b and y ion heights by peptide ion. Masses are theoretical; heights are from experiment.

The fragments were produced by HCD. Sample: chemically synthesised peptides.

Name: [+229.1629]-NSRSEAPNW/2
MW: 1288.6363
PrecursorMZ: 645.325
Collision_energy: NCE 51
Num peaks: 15
205.097 13 y1
319.140 26 y2
337.693 17 b4(2+)
344.213 100 b1
402.214 62 b5(2+)
416.193 18 y3
431.245 67 b2
437.733 7 b6(2+)
486.259 5 b7(2+)
487.230 3 y4
587.346 13 b3
674.378 9 b4
803.421 34 b5
874.458 4 b6
946.438 9 y8

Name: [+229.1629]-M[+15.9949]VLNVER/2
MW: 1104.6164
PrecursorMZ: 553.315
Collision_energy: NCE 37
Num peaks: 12
175.119 100 y1
304.162 4 y2
377.206 8 b1
403.230 4 y3
476.274 8 b2
517.273 6 y4
589.358 7 b3
630.357 11 y5
703.401 15 b4
729.425 22 y6
802.469 5 b5
931.512 7 b6

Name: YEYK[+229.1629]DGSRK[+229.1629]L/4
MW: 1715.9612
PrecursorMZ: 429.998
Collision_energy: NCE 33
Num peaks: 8
293.113 10 b2
366.750 1 y4(2+)
395.261 50 y5(2+)
421.271 21 y7(3+)
452.774 18 y6(2+)
475.626 100 y8(3+)
489.360 3 y2
518.640 54 y9(3+)

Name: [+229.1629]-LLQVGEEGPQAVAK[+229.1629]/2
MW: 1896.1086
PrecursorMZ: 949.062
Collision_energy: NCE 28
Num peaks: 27
343.254 66 b1
376.276 69 y1
447.313 87 y2
456.338 69 b2
546.381 32 y3
584.397 100 b3
617.418 21 y4
657.367 4 y11(2+)
683.465 90 b4
721.396 4 y12(2+)
740.487 19 b5
745.477 3 y5
777.938 6 y13(2+)
842.530 32 y6
869.529 41 b6
899.551 69 y7
998.572 56 b7
1028.594 27 y8
1055.593 26 b8
1157.636 6 y9
1214.658 49 y10
1280.705 8 b10
1313.726 20 y11
1441.785 10 y12
1450.810 10 b12
1521.847 7 b13
1554.869 6 y13

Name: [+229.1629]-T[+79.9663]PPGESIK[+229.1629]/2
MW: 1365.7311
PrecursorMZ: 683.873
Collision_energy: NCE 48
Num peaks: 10
376.276 100 y1
411.184 21 b1
430.258 6 y6(2+)
478.784 8 y7(2+)
489.360 23 y2
576.392 38 y3
705.434 10 y4
762.456 21 y5
859.509 57 y6
956.561 18 y7

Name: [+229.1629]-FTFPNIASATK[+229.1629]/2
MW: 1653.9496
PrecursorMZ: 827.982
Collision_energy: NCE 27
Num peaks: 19
376.276 31 y1
377.239 54 b1
477.323 25 y2
478.286 48 b2
515.808 6 y8(2+)
548.361 14 y3
589.343 5 y9(2+)
625.355 100 b3
635.393 28 y4
706.430 36 y5
836.450 12 b5
933.557 6 y7
949.534 16 b6
1020.572 9 b7
1030.609 78 y8
1107.604 4 b8
1177.678 15 y9
1278.725 19 y10
1279.688 16 b10

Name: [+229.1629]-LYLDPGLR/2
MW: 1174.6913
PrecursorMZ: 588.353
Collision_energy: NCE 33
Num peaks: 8
175.119 6 y1
343.254 6 b1
442.277 100 y4
506.318 4 b2
619.402 2 b3
734.429 70 b4
833.452 1 y7
888.503 2 b6

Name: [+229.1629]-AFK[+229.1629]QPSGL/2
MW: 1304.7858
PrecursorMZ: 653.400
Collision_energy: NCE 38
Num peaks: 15
132.102 3 y1
189.123 2 y2
276.155 6 y3
301.207 36 b1
373.208 22 y4
448.276 20 b2
467.300 100 b4(2+)
501.267 4 y5
515.826 9 b5(2+)
559.342 38 b6(2+)
587.853 24 b7(2+)
805.534 10 b3
858.525 11 y6
933.592 13 b4
1005.593 17 y7

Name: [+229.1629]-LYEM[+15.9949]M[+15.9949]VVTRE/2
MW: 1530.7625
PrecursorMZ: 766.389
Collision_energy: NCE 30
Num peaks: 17
148.060 1 y1
304.162 16 y2
343.254 100 b1
405.209 14 y3
504.278 11 y4
506.318 27 b2
603.346 10 y5
635.360 39 b3
692.862 30 b9(2+)
750.381 8 y6
782.396 7 b4
897.417 6 y7
929.431 5 b5
1026.459 2 y8
1028.499 6 b6
1127.568 6 b7
1189.523 9 y9